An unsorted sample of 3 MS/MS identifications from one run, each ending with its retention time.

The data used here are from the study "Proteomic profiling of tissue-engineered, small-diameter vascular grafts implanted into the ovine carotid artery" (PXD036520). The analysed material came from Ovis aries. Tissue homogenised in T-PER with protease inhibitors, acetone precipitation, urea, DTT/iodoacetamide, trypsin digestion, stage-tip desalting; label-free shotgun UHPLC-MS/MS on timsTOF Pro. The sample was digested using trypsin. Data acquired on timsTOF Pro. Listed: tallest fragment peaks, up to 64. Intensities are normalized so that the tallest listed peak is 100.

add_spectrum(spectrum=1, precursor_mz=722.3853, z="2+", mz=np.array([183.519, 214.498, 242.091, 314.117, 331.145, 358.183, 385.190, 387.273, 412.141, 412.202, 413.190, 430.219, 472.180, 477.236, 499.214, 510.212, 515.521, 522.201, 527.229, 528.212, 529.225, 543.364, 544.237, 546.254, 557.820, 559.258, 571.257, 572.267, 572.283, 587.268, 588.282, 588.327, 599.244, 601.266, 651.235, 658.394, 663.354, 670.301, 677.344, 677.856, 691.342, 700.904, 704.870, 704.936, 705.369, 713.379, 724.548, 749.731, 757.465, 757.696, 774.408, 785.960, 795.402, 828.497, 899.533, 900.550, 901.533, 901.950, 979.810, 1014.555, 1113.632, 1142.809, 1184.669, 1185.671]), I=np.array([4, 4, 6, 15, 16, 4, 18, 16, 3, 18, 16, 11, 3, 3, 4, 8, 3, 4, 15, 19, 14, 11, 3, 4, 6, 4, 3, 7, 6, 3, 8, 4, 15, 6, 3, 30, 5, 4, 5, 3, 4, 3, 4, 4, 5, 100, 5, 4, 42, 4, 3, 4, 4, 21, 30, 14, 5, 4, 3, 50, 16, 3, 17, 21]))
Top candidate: QMAVDAAVDGVVIR
How sure: firm, 99%
Marked peaks: 387.273 (y3), 543.364 (y5), 658.394 (y6), 757.465 (y7), 828.497 (y8), 899.533 (y9), 1014.555 (y10), 1113.632 (y11), 1184.669 (y12), 331.145 (b3), 314.117 (b3-NH3), 412.202 (b4-H2O), 413.190 (b4-NH3), 527.229 (b5-H2O), 528.212 (b5-NH3), 713.379 (parent-H2O++), 1185.671 (y12 13C)
RT: 33.6 min

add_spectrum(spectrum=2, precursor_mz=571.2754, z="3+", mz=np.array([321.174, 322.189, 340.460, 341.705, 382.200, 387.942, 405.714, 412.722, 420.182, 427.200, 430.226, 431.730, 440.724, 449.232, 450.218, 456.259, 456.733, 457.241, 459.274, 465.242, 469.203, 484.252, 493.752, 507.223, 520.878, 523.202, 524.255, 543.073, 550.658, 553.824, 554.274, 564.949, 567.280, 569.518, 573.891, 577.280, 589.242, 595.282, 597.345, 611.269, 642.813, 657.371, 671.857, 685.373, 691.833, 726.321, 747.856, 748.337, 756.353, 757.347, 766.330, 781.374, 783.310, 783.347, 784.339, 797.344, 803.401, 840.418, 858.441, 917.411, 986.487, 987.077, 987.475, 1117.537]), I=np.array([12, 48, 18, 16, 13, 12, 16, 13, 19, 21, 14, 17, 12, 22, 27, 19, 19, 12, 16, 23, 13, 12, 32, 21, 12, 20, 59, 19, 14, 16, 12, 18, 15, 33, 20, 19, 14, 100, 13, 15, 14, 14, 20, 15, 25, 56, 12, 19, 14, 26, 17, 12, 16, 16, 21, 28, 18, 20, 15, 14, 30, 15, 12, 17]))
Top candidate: SLERPTSSAGMASDFR
How sure: firm, 99%
Marked peaks: 322.189 (y2), 524.255 (y4), 595.282 (y5), 726.321 (y6), 783.347 (y7), 691.833 (y13++), 756.353 (y14++), 858.441 (b8), 465.242 (b9++), 986.487 (b10), 493.752 (b10++), 1117.537 (b11), 420.182 (y3-NH3), 507.223 (y4-NH3), 577.280 (y5-H2O), 766.330 (y7-NH3), 840.418 (b8-H2O), 456.733 (b9-NH3++), 484.252 (internal ERPT)
RT: 17.4 min

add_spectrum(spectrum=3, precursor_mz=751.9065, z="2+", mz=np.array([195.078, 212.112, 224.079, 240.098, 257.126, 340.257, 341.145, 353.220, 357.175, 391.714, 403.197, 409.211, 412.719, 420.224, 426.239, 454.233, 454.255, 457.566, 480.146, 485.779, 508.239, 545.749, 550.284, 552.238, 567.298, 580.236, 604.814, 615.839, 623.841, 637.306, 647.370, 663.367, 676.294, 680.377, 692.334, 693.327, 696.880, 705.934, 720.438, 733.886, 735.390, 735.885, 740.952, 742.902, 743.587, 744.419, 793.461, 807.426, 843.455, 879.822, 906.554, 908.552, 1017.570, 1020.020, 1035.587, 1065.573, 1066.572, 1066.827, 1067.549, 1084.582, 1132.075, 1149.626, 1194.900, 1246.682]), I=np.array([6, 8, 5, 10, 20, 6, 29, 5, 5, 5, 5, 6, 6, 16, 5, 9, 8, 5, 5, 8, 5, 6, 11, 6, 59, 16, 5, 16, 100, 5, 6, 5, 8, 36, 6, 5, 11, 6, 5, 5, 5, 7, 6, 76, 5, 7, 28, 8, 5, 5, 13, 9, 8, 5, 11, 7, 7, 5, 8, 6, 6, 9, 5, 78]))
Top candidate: QQPNEILIFWSK
How sure: firm, 99%
Marked peaks: 420.224 (y3), 567.298 (y4), 680.377 (y5), 793.461 (y6), 906.554 (y7), 1035.587 (y8), 1149.626 (y9), 1246.682 (y10), 623.841 (y10++), 257.126 (b2), 403.197 (y3-NH3), 1017.570 (y8-H2O), 240.098 (b2-NH3), 580.236 (b5-NH3), 692.334 (b6-H2O), 693.327 (b6-NH3), 1065.573 (b9-H2O), 1066.572 (b9-NH3), 742.902 (parent-H2O++), 340.257 (internal ILI), 341.145 (internal PNE), 357.175 (internal NEI), 454.233 (internal PNEI)
RT: 44.4 min